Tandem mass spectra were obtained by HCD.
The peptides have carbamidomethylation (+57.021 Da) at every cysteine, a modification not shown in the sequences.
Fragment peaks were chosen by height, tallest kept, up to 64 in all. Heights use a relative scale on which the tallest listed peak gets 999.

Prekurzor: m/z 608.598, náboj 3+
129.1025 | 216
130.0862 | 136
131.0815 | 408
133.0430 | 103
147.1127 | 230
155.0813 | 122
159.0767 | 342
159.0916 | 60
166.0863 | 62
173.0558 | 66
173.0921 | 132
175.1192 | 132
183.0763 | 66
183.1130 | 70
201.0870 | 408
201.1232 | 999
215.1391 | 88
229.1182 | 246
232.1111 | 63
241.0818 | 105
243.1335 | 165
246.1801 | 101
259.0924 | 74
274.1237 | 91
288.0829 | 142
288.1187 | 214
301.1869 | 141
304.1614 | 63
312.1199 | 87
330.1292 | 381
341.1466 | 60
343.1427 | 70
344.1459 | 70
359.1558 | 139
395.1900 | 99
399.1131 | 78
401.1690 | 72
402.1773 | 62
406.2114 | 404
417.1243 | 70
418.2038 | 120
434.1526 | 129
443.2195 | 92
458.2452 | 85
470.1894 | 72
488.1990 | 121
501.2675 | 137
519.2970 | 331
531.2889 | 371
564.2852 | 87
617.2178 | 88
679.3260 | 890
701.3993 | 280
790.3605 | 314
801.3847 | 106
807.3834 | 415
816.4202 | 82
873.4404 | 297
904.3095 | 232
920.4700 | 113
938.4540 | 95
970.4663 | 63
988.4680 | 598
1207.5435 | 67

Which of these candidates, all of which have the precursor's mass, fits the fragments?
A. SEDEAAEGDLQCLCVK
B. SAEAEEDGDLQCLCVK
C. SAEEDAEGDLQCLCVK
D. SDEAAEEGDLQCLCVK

Best fit: B

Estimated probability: 0.99
Labelled peaks: y1-H2O = 129.1025 | y1-NH3 = 130.0862 | a2 = 131.0815 | C(cam) immonium = 133.0430 | y1 = 147.1127 | b2 = 159.0767 | y2 = 246.1801 | DGD internal = 288.0829 | b3 = 288.1187 | EAE-H2O internal = 312.1199 | EAE internal = 330.1292 | b4-H2O = 341.1466 | b4 = 359.1558 | LQC internal = 402.1773 | y3 = 406.2114 | EDGD internal = 417.1243 | CLC internal = 434.1526 | b5-H2O = 470.1894 | b5 = 488.1990 | y4 = 519.2970 | y5 = 679.3260 | y6-NH3 = 790.3605 | y6 = 807.3834 | b9 = 904.3095 | y7 = 920.4700 | y10 = 1207.5435
Likely co-fragmented peptide: DIDGDGILNER (2+), giving y1 = 175.1192 | b2 = 229.1182 | y2 = 304.1614 | b3 = 344.1459 | b4 = 401.1690 | y3 = 418.2038 | y4 = 531.2889 | y7 = 816.4202 | y8 = 873.4404 | y9 = 988.4680